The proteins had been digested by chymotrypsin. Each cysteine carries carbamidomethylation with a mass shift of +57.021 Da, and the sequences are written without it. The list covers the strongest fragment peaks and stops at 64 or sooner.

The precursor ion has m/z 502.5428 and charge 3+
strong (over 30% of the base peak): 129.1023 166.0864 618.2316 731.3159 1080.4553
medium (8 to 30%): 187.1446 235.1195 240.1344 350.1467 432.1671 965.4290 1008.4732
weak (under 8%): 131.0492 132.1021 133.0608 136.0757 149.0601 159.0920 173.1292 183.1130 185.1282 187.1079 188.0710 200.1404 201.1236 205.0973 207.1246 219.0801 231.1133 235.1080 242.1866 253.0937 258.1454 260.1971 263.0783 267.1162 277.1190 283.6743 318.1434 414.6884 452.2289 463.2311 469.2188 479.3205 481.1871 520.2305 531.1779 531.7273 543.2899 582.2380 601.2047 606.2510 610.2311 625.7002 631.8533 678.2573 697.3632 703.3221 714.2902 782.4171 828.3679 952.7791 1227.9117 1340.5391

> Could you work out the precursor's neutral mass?
M = (m/z − 1.00728) × 3 = 1504.607 Da.

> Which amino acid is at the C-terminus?
Phenylalanine (F)

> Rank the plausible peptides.
RCDADLPHDMEF, 99%

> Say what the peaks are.
y1 166.0864, int(PH-CO) 207.1246, int(PH) 235.1195, int(HD) 253.0937, y2-H2O 277.1190, int(PHD) 350.1467, b7²⁺ 414.6884, b3 432.1671, int(DLPH) 463.2311, int(PHDM) 481.1871, b9-H2O²⁺ 531.7273, b5-NH3 601.2047, b10²⁺ 606.2510, int(PHDME) 610.2311, b5 618.2316, y5 678.2573, a6 703.3221, b6-NH3 714.2902, b6 731.3159, b7 828.3679, b8 965.4290, b9 1080.4553, b11 1340.5391

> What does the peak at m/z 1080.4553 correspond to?
The peak at m/z 1080.4553 is assigned to b9, which represents the first 9 residues (RCDADLPHD), charge 1+.